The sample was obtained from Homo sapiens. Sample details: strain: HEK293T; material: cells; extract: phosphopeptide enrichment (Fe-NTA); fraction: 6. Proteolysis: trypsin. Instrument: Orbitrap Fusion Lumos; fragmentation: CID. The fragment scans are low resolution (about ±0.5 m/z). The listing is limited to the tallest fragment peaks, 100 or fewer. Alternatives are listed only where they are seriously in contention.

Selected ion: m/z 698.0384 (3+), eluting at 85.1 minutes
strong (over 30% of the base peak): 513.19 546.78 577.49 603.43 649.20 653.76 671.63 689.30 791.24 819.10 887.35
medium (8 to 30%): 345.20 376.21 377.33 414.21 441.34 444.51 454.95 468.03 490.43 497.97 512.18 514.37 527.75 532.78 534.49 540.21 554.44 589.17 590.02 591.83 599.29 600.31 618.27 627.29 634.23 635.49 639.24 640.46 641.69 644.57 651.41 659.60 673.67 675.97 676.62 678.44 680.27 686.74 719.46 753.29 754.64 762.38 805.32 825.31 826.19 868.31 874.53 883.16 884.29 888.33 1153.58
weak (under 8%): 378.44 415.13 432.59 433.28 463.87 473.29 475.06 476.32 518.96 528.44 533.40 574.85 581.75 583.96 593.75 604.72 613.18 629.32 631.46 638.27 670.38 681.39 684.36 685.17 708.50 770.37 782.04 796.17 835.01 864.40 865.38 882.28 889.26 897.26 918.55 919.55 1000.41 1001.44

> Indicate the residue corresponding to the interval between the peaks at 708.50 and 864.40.
The interval measures 155.90 and matches arginine (R), residue mass 156.10.

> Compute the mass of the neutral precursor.
By the relation M = (m/z − 1.00728) × 3, M is 2091.093 Da.

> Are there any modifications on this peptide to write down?
Yes, modified as follows: a TMT 6/10/11-plex tag on the N-terminus and phosphorylation on S2.

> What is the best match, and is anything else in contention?
#1 [+229.1629]-DS[+79.9663]PVRDLLPTVNSLTR | secure, 98%

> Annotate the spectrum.
  791.24 y14 2+
  603.43 b8 2+
  546.78 b7 2+
  887.35 y8
  653.76 b10-H3PO4 2+
  689.30 y6
  414.21 b2-H3PO4
  888.33 y8 13C
  490.43 b6 2+
  444.51 y8 2+
  512.18 b2
  554.44 b8-H3PO4 2+
  441.34 b6-H3PO4 2+
  874.53 y15 2+
  497.97 b7-H3PO4 2+
  345.20 b1
  415.13 b2-H3PO4 13C
  864.40 b5
  708.50 b4
  476.32 y4

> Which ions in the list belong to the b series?
b1, b2, b4, b5, b6, b7 and b8.

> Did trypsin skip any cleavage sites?
1, after R5.

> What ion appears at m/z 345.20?
The peak at m/z 345.20 belongs to b1, i.e. the first residue (D), charge 1+.

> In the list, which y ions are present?
y4, y6, y8, y14 and y15.